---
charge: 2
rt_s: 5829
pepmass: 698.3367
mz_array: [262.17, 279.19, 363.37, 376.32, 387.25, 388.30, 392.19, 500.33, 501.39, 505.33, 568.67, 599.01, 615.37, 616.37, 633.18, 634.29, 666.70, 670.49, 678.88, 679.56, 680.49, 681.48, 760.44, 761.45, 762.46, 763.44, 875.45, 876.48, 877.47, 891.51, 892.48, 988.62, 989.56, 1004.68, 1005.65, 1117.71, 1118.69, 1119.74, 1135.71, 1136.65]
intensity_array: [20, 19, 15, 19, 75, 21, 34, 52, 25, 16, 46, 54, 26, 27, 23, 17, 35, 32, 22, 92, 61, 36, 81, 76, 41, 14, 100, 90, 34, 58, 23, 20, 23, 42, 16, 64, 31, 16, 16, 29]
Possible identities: {"MM[+15.9949]LLENC[+57.0215]LVEK": "medium, 80%", "M[+15.9949]MLLENC[+57.0215]LVEK": "very low, 20%"}
Same sequence; the site is what is uncertain.
Protein: Secreted frizzled-related protein 4 (SFRP4, Q6FHJ7)
Protein positions: 265-275
Organism: Homo sapiens
Ion assignments (first sequence):
b2-NH3: 262.17
b2: 279.19
b3: 392.19
b4: 505.33
b5-H2O: 616.37
y10 2+: 633.18
y6: 762.46
y6 M+1: 763.44
y7: 891.51
y7 M+1: 892.48
y8: 1004.68
y8 M+1: 1005.65
y9: 1117.71
y9 M+1: 1118.69

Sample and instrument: Biological source: Homo sapiens. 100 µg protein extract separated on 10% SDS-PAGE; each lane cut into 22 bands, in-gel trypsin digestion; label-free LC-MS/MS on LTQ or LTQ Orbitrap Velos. Recorded for this sample: material: carotid atherosclerotic plaque tissue; clinical group: carotid atherosclerosis; method: SDS-PAGE in-gel tryptic digest, label-free LC-MS/MS; fraction: gel band 10. The peptides result from digestion with trypsin. Which fragmentation method? CID. Fragment masses are of low resolution, good to about 0.5 m/z.